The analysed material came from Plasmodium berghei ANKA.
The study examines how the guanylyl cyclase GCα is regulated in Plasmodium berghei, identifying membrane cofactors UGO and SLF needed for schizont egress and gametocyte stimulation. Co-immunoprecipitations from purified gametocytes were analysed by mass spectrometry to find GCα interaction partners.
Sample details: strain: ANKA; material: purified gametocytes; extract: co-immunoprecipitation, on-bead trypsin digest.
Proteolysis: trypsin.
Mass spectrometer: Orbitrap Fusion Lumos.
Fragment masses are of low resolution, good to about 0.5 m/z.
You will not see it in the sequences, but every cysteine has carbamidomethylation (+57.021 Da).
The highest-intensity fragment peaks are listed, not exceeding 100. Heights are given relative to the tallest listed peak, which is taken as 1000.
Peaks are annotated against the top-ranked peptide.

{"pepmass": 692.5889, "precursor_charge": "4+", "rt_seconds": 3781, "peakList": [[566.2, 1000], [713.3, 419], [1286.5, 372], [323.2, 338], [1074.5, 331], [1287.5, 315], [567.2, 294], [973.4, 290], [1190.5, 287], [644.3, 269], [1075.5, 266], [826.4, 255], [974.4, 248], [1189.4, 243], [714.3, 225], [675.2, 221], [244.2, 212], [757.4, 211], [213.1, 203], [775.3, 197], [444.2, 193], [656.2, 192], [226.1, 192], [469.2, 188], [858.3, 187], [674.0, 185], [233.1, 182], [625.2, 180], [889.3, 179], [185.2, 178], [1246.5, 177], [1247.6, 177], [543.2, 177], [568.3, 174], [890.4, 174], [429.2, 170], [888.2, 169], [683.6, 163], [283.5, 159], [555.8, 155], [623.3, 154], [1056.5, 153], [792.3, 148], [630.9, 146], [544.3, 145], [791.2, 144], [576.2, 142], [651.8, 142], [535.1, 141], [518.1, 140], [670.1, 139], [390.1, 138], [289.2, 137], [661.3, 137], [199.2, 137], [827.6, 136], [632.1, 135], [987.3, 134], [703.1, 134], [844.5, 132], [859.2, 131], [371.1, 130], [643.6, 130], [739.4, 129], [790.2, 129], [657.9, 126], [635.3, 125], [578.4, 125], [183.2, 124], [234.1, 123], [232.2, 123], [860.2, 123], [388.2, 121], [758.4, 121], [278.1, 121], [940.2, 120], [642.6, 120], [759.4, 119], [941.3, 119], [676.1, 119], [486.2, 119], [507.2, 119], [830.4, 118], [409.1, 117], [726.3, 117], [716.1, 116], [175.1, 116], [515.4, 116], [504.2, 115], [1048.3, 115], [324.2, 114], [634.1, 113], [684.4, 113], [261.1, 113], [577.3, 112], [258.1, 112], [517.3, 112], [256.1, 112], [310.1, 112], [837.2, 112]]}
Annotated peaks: y2 +PK 244.2 | y4 +PK 469.2 | y5 +P 566.2 | y6 +F 713.3 | y7 +I 826.4 | y8 +F 973.4 | y11 +SSV 1246.5 | b5 518.1 | b7++ +PC 388.2 | b8 +I 888.2 | b9 +C 1048.3 | y5 isotope 567.2 | y6 isotope 714.3
Candidate: GGDCKPCICTGSEVSSVFIFPPKPK (near certain)
Molecular formula: C121H191N31O37S3 | Calculated mass: 2766.3179 Da | Precursor error: +3.1 ppm | Bond coverage: 11 of 24 | Neutral mass: 2766.326 Da | Peptide ends: one end was not made by the enzyme